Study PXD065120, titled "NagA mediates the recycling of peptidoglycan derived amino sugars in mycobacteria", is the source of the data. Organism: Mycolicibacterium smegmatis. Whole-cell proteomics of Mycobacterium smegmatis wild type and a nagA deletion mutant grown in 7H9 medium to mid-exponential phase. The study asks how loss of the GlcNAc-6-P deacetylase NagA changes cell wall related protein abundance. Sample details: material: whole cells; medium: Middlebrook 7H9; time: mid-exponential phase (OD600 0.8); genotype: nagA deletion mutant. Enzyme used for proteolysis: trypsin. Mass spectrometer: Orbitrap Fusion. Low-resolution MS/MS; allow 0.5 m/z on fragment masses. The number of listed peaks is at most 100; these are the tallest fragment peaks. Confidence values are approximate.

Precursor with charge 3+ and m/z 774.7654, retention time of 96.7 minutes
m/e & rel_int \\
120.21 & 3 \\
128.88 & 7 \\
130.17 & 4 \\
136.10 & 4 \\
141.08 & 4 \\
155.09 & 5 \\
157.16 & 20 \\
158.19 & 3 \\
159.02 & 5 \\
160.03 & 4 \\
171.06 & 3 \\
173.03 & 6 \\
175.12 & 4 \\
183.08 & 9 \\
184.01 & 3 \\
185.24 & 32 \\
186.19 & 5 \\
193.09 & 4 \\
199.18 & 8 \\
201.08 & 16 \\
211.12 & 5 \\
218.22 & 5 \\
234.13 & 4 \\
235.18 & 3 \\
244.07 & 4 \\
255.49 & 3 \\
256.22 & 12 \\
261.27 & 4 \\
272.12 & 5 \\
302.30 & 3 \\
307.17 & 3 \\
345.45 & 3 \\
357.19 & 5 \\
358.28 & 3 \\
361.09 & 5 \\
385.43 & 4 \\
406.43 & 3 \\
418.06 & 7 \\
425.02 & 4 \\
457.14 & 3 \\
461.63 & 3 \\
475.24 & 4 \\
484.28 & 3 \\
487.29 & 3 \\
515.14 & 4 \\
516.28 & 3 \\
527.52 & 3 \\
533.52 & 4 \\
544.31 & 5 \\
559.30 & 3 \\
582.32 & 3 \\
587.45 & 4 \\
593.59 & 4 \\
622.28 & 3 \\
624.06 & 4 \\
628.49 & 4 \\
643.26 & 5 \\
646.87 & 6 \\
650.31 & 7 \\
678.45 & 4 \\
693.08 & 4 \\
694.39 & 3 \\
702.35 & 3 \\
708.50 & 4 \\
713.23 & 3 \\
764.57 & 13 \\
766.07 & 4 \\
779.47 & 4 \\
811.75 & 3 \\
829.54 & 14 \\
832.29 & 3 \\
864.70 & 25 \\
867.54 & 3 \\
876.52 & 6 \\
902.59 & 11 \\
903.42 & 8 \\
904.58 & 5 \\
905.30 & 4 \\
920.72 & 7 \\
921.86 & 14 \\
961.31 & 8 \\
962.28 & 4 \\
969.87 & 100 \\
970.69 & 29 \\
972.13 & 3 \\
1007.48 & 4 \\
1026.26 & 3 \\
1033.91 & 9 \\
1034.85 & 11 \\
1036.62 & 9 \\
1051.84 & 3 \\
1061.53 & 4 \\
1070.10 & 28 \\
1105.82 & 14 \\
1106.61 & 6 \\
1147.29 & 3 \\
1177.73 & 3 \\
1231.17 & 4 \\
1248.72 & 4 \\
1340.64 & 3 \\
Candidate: LAAEPLAELQLRDPLVFSSPR
Match confidence: 0.99
PTMs: none
Formula: C105H172N28O31
Share of listed intensity explained: 36%
Protein's organism: Mycolicibacterium smegmatis
Neutral mass: 2321.274 Da
Residues the ladder does not order: L1-A2, P5-L6, A7-E8, L9-Q10, R12-D13, P14-S19
Peak annotations:
m/z 175.12: y1
m/z 272.12: y2
m/z 902.59: y8
m/z 587.45: y10++
m/z 764.57: y13++
m/z 864.70: y15++
m/z 969.87: y17++
m/z 1033.91: y18++
m/z 185.24: b2
m/z 256.22: b3
m/z 1036.62: b10
m/z 157.16: a2 or y1-H2O
m/z 120.21: immonium F
m/z 903.42: y8 M+1